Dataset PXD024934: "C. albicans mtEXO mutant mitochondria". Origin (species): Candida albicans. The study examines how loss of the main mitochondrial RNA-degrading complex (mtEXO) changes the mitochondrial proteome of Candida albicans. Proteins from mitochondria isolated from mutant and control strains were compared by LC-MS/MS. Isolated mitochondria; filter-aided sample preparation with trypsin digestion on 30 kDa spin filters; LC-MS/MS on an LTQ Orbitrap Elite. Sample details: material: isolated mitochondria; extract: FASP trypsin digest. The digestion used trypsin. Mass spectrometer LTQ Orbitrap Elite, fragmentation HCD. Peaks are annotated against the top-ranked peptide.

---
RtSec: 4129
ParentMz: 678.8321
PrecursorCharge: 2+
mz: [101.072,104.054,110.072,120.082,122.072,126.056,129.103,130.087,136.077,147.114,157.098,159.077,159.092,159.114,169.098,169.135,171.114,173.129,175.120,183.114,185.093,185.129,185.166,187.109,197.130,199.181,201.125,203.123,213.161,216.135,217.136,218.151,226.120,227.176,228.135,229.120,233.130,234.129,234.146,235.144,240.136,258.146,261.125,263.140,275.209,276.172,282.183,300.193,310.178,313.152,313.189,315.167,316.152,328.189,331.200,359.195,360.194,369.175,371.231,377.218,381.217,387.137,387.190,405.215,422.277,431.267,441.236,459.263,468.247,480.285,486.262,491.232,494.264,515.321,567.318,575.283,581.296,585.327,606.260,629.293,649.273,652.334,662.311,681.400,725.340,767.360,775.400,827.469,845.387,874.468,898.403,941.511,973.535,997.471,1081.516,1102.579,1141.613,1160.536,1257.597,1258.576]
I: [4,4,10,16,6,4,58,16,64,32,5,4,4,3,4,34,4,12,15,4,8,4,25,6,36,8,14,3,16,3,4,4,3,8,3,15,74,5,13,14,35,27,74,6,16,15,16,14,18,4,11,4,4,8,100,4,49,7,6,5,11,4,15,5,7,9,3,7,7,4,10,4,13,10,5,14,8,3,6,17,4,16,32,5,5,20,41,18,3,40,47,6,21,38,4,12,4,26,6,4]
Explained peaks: 147.114 y1; 234.146 y2; 331.200 y3; 494.264 y4; 581.296 y5; 652.334 y6; 767.360 y7; 898.403 y8; 997.471 y9; 1160.536 y10; 1257.597 y11; 629.293 y11^2; 197.130 b2; 360.194 b3; 459.263 b4; 129.103 y1-18; 130.087 y1-17; 216.135 y2-18; 313.189 y3-18; 845.387 b8-18; 169.135 a2; 431.267 a4; 491.232 int PYVM; 606.260 int PYVMD; 104.054 imm(M); 136.077 imm(Y)
Best match: VPYVMDASYPSK
Posterior probability: 99%
PTMs: none
Elemental formula: C62H93N13O19S
Calculated mass: 1355.6431 Da
Precursor error: +4.8 ppm
Explained intensity: 42%
Backbone bonds with an ion: 11 of 11
From protein: Hexokinase-2 (HXK2, P83776)
Protein positions: 338-349
Protein's organism: Candida albicans
Probable co-eluting peptide: LVSLNPTNPSLAK (2+, m/z 677.40): 213.161 b2; 218.151 y2; 300.193 b3; 515.321 y5; 827.469 y8; 941.511 y9